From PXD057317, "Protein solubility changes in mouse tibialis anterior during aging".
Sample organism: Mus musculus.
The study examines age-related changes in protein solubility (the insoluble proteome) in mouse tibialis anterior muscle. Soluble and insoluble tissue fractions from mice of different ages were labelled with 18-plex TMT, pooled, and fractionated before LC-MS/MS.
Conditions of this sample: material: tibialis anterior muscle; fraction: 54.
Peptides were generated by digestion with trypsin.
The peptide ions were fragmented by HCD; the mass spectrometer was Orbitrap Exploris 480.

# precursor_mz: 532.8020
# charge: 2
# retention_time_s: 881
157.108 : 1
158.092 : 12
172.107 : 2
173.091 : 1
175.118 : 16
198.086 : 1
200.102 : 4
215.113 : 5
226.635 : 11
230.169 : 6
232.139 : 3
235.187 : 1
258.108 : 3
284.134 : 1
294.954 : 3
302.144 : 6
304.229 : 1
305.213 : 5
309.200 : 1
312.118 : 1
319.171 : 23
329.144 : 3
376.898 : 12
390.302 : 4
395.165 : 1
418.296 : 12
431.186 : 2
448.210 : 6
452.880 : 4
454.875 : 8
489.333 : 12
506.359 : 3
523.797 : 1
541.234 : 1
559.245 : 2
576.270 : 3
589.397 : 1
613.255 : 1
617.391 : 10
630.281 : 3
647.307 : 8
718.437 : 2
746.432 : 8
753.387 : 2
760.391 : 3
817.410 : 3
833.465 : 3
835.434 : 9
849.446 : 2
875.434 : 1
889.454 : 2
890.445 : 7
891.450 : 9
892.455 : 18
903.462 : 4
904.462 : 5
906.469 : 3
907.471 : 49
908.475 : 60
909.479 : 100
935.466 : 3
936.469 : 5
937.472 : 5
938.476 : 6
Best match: (tmtpro)-LAQESGR
How sure: 99%
Monoisotopic mass: 1063.5947 Da
Explained intensity: 29%
Bonds covered: 6 of 6
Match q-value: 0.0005
Measured neutral mass: 1063.589 Da
Annotation: 319.171 -> y3 | 175.118 -> y1 | 418.296 -> b1 | 158.092 -> y1-17 | 489.333 -> b2 | 617.391 -> b3 | 746.432 -> b4 | 647.307 -> y6 | 302.144 -> y3-17 | 448.210 -> y4 | 305.213 -> cleaved tag | 215.113 -> y2-17 | 390.302 -> a1 | 232.139 -> y2 | 329.144 -> internal AQE | 630.281 -> y6-17 | 833.465 -> b5 | 576.270 -> y5 | 431.186 -> y4-17 | 718.437 -> a4 | 559.245 -> y5-17 | 523.797 -> parent-18^2 | 589.397 -> a3 | 157.108 -> y1-18